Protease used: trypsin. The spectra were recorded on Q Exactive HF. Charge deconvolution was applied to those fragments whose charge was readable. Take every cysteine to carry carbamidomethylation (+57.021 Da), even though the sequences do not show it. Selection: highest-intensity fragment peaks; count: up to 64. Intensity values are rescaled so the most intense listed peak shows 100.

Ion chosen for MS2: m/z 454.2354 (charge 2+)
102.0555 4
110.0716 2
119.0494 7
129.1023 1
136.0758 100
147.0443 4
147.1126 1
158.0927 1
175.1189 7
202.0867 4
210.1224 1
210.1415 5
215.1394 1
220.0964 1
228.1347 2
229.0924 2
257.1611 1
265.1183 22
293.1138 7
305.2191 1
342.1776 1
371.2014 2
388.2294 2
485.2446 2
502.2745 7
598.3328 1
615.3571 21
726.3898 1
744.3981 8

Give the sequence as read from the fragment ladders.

A precursor at m/z 454.2354 with charge 2+ means a neutral mass of 906.456 Da.

y series from the C-terminal end, starting value H2O + H+ (19.018):
y1 175.1189: +156.1011 = R
y3 388.2294: +213.1105 = possibly G + R, or N + V
y4 502.2745: +114.0451 = N
y5 615.3571: +113.0826 = L/I
y6 744.3981: +129.0410 = E
Mass difference, last y ion to MH+: 163.07 = Y

That gives YELN[213.1105 Da]R; these steps do not settle the rest. L = Leu or Ile.

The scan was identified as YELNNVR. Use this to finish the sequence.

213.1105 Da is NV, whose residues add up to 213.111.
The whole peptide comes to 906.456 Da, against 906.456 measured.

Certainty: 0.99
Annotation: immonium E (102.0555); immonium Y (136.0758); y1-NH3+ (158.0927); y1+ (175.1189); internal LN (228.1347); internal NN (229.0924); y2-NH3+ (257.1611); a2+ (265.1183); b2+ (293.1138); internal LNN (342.1776); y3-NH3+ (371.2014); y3+ (388.2294); y4-NH3+ (485.2446); y4+ (502.2745); y5-NH3+ (598.3328); y5+ (615.3571); y6-H2O+ (726.3898); y6+ (744.3981)